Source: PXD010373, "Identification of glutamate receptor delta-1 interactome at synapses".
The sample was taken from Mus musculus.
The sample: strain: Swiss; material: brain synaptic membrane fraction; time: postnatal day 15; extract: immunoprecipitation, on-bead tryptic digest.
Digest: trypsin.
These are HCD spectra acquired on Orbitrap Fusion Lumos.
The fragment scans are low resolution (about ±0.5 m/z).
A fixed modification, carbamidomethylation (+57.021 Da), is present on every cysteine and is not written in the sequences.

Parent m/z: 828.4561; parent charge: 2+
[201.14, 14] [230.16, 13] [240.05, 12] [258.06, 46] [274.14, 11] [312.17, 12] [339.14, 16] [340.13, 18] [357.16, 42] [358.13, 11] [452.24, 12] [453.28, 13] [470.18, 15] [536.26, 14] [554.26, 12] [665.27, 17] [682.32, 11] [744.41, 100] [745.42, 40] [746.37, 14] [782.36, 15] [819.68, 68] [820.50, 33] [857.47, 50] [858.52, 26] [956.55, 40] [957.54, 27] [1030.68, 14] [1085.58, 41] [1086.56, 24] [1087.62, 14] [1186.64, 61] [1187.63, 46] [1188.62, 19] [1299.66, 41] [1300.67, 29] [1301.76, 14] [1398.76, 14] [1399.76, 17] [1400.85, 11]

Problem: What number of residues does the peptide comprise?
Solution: 14 residues.

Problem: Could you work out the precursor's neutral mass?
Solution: A neutral mass of 1654.898 Da follows from (m/z − 1.00728) × 2.

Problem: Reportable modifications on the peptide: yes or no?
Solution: No reportable modification.

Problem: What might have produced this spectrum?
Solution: QEVLTEVIPMLEVR - 0.99

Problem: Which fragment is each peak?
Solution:
230.16: a2
240.05: b2-H2O
258.06: b2
274.14: y2
339.14: b3-H2O
340.13: b3-NH3
357.16: b3
358.13: b3 M+1
452.24: b4-H2O
453.28: b4-NH3
470.18: b4
554.26: b5-NH3
682.32: b6-H2O
744.41: y6
745.42: y6 M+1
782.36: b7-NH3
819.68: prec-H2O++
857.47: y7
858.52: y7 M+1
956.55: y8
957.54: y8 M+1
1085.58: y9
1086.56: y9 M+1
1186.64: y10
1187.63: y10 M+1
1299.66: y11
1300.67: y11 M+1
1398.76: y12